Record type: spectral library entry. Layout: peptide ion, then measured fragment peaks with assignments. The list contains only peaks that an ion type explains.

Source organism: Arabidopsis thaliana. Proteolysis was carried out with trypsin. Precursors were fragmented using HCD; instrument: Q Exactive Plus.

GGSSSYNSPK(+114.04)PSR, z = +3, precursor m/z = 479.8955
115.050;32 = b2
136.076;100 = imm Y
174.087;10 = a3
175.119;27 = y1
202.082;13 = b3
262.151;12 = y2
278.113;9 = int(YN)
349.701;74 = y5^2
359.203;77 = y3
393.215;16 = y6^2
601.339;11 = y4
698.393;46 = y5
785.426;29 = y6
899.475;15 = y7
Assignment confidence: very high, 99%

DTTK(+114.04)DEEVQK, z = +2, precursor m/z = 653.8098
101.072;13 = imm Q
129.103;60 = y1-H2O
130.087;28 = y1-NH3
147.113;65 = y1
189.087;39 = a2
199.071;15 = b2-H2O
217.082;16 = b2
228.135;10 = int(VQ)
257.160;15 = y2-H2O
258.145;31 = y2-NH3
275.171;37 = y2
300.118;28 = b3-H2O
344.194;10 = int(TK(+114.04))
374.239;32 = y3
495.250;34 = y7^2
503.282;16 = y4
536.769;40 = y8-H2O^2
545.775;95 = y8^2
587.782;27 = y9-NH3^2
596.294;10 = y9^2
632.326;26 = y5
644.805;34 = p-H2O^2
747.351;100 = y6
989.493;51 = y7
1090.535;29 = y8
Assignment confidence: very high, 99%